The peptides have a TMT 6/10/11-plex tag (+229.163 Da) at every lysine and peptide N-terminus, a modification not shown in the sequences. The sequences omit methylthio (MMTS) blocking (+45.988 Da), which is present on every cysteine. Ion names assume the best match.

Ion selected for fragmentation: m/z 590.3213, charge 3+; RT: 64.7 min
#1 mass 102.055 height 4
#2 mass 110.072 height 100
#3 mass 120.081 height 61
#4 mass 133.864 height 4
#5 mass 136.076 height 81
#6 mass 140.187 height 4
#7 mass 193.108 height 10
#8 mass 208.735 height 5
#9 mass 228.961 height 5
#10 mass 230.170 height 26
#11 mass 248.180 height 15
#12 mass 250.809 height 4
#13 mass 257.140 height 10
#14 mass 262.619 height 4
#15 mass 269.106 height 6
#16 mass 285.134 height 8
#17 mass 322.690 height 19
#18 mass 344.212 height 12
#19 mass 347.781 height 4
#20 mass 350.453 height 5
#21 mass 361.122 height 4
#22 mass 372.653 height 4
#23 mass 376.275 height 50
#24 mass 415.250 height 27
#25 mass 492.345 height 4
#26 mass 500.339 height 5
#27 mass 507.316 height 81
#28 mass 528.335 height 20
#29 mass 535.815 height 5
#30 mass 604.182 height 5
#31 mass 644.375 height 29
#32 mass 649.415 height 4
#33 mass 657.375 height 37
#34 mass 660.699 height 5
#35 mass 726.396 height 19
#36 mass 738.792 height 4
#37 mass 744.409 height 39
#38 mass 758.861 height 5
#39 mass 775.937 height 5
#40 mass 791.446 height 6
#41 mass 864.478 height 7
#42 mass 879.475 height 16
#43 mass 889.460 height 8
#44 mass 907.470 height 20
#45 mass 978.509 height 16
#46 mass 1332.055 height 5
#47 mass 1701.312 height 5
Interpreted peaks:
* 376.28 = y1
* 507.32 = y2
* 644.38 = y3
* 322.69 = y3^2
* 791.45 = y4
* 344.21 = b1
* 415.25 = b2
* 528.34 = b3
* 657.38 = b4
* 744.41 = b5
* 907.47 = b6
* 978.51 = b7
* 726.40 = b5-18
* 889.46 = b6-18
* 500.34 = a3
* 879.48 = a6
* 257.14 = int(FH-28)
* 269.11 = int(HM)
* 285.13 = int(FH)
* 102.06 = immonium E
* 110.07 = immonium H
* 120.08 = immonium F
* 136.08 = immonium Y
* 230.17 = intact tag
Peptide: NALESYAFHMK
Estimated probability: 0.99
Modifications: only the fixed ones | Chemical formula: C75[13C]8H127N17[15N]2O21S | Calculated monoisotopic mass: 1767.9384 Da | Precursor error: +2.1 ppm | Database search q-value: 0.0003 | Neutral mass: 1767.942 Da | Order not shown by the fragments: none

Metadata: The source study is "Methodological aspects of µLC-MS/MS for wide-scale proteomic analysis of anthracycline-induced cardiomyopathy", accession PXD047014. In terms of species, the sample is from Oryctolagus cuniculus. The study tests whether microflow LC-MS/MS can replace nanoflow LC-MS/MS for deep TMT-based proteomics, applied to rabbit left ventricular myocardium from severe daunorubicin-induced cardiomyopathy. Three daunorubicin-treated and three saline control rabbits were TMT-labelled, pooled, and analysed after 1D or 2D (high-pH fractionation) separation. Sample conditions: strain: New Zealand White; material: left ventricular myocardium; tmt channels: daunorubicin-treated and saline control, 3 animals each. Digestion protease: trypsin. The instrument was Q Exactive, and the fragmentation method was HCD.